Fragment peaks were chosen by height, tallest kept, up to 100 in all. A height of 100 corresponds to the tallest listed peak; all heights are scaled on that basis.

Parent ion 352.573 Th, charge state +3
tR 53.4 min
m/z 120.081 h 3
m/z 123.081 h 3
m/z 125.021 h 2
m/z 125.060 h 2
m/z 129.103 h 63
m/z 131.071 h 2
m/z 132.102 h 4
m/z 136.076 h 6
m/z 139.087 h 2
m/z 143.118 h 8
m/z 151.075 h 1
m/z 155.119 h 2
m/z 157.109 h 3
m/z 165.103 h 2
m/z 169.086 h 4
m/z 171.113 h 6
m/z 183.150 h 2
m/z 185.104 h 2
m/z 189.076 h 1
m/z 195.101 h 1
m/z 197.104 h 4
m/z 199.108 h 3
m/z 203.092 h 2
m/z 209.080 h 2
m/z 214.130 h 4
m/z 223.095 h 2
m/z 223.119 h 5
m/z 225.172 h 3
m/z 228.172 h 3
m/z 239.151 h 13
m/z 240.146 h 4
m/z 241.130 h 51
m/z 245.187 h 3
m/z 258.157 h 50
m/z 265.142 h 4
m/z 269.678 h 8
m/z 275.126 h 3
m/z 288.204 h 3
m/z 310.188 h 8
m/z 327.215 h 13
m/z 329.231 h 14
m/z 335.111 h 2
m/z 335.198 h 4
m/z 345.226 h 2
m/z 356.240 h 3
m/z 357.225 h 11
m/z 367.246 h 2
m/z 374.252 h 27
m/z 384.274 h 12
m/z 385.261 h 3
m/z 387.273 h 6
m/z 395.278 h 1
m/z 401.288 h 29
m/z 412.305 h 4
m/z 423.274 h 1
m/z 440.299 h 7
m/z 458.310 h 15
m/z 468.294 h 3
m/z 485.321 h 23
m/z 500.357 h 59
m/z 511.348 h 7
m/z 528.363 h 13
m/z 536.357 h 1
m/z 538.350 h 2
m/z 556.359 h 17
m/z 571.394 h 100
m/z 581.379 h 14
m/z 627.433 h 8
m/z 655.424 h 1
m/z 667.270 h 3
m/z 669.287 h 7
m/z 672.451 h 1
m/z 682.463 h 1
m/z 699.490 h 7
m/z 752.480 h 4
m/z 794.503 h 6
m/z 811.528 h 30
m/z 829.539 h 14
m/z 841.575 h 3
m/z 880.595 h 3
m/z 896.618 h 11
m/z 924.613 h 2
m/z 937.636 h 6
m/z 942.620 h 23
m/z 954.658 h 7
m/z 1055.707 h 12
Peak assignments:
m/z 571.394: y5
m/z 500.357: y4
m/z 241.130: b2-NH3
m/z 258.157: b2
m/z 811.528: b7
m/z 401.288: y3
m/z 485.321: b4
m/z 556.359: b5
m/z 329.231: a3
m/z 528.363: a5
m/z 327.215: int AVR
m/z 384.274: int RVK
m/z 1055.707: parent
m/z 896.618: a8
m/z 357.225: b3
m/z 143.118: int AV-CO
m/z 269.678: b5-H2O(2+)
m/z 627.433: a6
m/z 954.658: y8
m/z 440.299: int AVRI
m/z 699.490: y6
m/z 794.503: b7-NH3
m/z 937.636: y8-NH3
m/z 171.113: int AV
m/z 132.102: y1
m/z 240.146: b2-H2O
m/z 468.294: b4-NH3
m/z 245.187: y2
m/z 228.172: int VK
m/z 924.613: b8
m/z 538.350: b5-H2O
m/z 655.424: b6
m/z 682.463: y6-NH3
Peptide: TRVKAVRIL
Posterior probability: 0.99
Formula: C47H90N16O11; Monoisotopic mass: 1054.6975 Da; Backbone bonds with an ion: 8 of 8; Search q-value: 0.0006; From protein: Thioredoxin-interacting protein (TXNIP, Q9H3M7); Position in protein: 39-47; Species: Homo sapiens; Observed mass: 1054.697 Da; Residues the ladder does not order: none

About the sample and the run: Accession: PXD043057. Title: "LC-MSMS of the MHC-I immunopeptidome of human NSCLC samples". The sample derives from Homo sapiens. Sample conditions: material: lung tumor tissue; clinical group: non-small cell lung carcinoma; extract: MHC class I immunoprecipitation (W6/32), eluted peptides. The spectra come from peptides that were not subjected to protease digestion. MS/MS acquired on orbitrap.